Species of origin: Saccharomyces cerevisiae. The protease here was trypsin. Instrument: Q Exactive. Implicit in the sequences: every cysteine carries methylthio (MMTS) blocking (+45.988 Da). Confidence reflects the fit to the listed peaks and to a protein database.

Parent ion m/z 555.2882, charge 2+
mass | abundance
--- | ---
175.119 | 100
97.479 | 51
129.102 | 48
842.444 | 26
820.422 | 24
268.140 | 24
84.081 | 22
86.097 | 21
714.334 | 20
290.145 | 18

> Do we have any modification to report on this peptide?
Affirmative: cyclisation to pyroglutamate on the N-terminus.

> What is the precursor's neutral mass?
Result 1108.562 Da; calc: (m/z − 1.00728) × 2.

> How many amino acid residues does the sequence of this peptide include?
Its length is 9 residues.

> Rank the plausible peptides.
(pyro)-QRKPTPEDR
Confidence: almost certain

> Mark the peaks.
84.081	immonium K-NH3
175.119	y1
268.140	b2
290.145	y2
714.334	y6
820.422	b7
842.444	y7

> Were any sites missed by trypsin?
The chain stayed uncut after R2, which makes 1.

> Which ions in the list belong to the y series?
y1, y2, y6 and y7.

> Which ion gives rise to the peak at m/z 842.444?
mz=842.444; ion=y7; description=the last 7 residues (KPTPEDR), charge 1+

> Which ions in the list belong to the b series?
b2 and b7.